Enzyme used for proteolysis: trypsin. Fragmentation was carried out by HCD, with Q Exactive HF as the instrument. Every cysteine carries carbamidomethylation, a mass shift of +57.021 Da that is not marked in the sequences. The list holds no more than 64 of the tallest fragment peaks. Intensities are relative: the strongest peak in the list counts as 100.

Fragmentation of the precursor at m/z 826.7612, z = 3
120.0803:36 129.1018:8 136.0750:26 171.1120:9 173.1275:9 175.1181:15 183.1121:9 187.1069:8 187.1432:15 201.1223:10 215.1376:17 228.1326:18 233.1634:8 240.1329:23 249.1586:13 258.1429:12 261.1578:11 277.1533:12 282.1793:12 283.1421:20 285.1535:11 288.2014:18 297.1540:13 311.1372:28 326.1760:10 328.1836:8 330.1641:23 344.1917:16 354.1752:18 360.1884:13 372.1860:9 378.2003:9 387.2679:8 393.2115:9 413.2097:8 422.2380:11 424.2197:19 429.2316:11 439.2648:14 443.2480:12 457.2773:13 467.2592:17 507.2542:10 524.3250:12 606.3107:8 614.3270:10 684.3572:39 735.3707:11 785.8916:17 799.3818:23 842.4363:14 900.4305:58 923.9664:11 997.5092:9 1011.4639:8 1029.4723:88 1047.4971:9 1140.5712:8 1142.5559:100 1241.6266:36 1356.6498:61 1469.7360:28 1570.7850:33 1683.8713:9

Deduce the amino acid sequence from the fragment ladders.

Neutral precursor mass: 2477.262 Da, from m/z 826.7612 at charge 3+.

Start at 19.018 (water plus a proton) and follow the y series from the C-terminus:
y1 175.1181: +156.1003 = R
y2 288.2014: +113.0833 = L/I
y3 387.2679: +99.0665 = V
y4 524.3250: +137.0571 = H
y5 684.3572: +160.0322 = C(+57.02)
y6 799.3818: +115.0246 = D
y7 900.4305: +101.0487 = T
y8 1029.4723: +129.0418 = E
y9 1142.5559: +113.0836 = L/I
y10 1241.6266: +99.0707 = V
y11 1356.6498: +115.0232 = D
y12 1469.7360: +113.0862 = L/I
y13 1570.7850: +101.0490 = T
y14 1683.8713: +113.0863 = L/I
From: last y ion; to: whole peptide (MH+); difference: 794.40 = unidentified residues

We read the b series from the N-terminus, starting from a proton (1.007):
b(n) 228.1326: +227.1253 = a gap, perhaps A + R, or L/I + N, or Q + V
b(n) 285.1535: +57.0209 = G
b(n) 372.1860: +87.0325 = S

The complement of y 1683.8713 lies 423.22 from b 372.1860: unidentified residues

Putting the steps together: <227.1253>GS<423.22>LTLDVLETDCHVLR. This is not a full sequence. Each L may be isoleucine.

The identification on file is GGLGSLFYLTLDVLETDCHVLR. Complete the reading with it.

227.1253: GGL, 227.127 by calculation
423.22: LFY, 423.216 by calculation
Its calculated mass is 2477.262 Da, and the precursor gives 2477.262.

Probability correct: 99%
What each peak is: 1142.5559 y9, 1029.4723 y8, 1356.6498 y11, 900.4305 y7, 684.3572 y5, 120.0803 imm. F, 1241.6266 y10, 1570.7850 y13, 1469.7360 y12, 311.1372 internal-FY, 136.0750 imm. Y, 330.1641 internal-TLD, 799.3818 y6, 240.1329 internal-LGS-H2O, 283.1421 internal-FY-CO, 424.2197 internal-LFY, 288.2014 y2, 228.1326 b3, 354.1752 b5-H2O, 215.1376 internal-LT, 467.2592 b6-H2O, 785.8916 y13^2+, 344.1917 a5, 175.1181 y1, 187.1432 internal-LT-CO, 842.4363 y14^2+, 360.1884 internal-YLT-H2O, 249.1586 internal-YL-CO, 524.3250 y4, 258.1429 internal-LGS, 277.1533 internal-YL, 443.2480 internal-LTLD, 285.1535 b4, 735.3707 y12^2+, 923.9664 y15^2+, 261.1578 internal-LF, 429.2316 internal-TLDV, 201.1223 internal-SL, 614.3270 b7-H2O, 183.1121 internal-SL-H2O, 1683.8713 y14, 171.1120 internal-GL, 997.5092 y16^2+, 378.2003 internal-YLT, 372.1860 b5, 173.1275 internal-SL-CO, 328.1836 internal-LDV, 387.2679 y3, 1011.4639 y8-H2O, 233.1634 internal-LF-CO